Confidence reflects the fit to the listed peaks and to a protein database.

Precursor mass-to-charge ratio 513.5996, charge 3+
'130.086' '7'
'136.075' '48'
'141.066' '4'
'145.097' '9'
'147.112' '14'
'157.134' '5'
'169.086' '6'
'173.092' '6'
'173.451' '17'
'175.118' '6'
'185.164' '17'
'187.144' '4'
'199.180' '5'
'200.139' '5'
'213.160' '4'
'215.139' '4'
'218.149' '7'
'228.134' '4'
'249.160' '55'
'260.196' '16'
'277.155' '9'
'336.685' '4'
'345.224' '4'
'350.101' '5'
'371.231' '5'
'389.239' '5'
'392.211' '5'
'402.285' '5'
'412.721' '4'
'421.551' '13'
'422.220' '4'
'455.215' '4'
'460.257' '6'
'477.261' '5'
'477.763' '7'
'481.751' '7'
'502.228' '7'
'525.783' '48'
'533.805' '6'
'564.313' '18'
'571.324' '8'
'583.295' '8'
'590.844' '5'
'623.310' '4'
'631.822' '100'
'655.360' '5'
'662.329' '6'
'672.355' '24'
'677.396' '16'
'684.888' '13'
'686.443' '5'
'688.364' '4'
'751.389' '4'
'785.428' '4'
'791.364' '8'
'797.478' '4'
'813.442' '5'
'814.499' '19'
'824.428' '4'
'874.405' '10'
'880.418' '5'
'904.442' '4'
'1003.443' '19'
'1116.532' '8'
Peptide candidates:
  YLPDYRNLDELK	very high
Mods: none; Formula: C70H107N17O22; Monoisotopic mass: 1537.7777 Da; Intensity explained: 50%; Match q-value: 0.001; Measured neutral mass: 1537.777 Da; Order not fixed by the main ion series: Y5-D9
Fragment matches: 147.112 y1, 260.196 y2, 389.239 y3, 525.783 y8^2+, 583.295 y9^2+, 631.822 y10^2+, 421.551 y10^3+, 688.364 y11^2+, 277.155 b2, 130.086 y1-17, 371.231 y3-18, 623.310 y10-17^2+, 791.364 b6-17, 249.160 a2, 200.139 internal NL-28, 228.134 internal NL, 136.075 immonium Y

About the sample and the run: Conditions of this sample: material: cell lysate; treatment: vehicle (DMSO); time: 4 h. The digest was prepared with trypsin. Spectra were acquired on Orbitrap Fusion.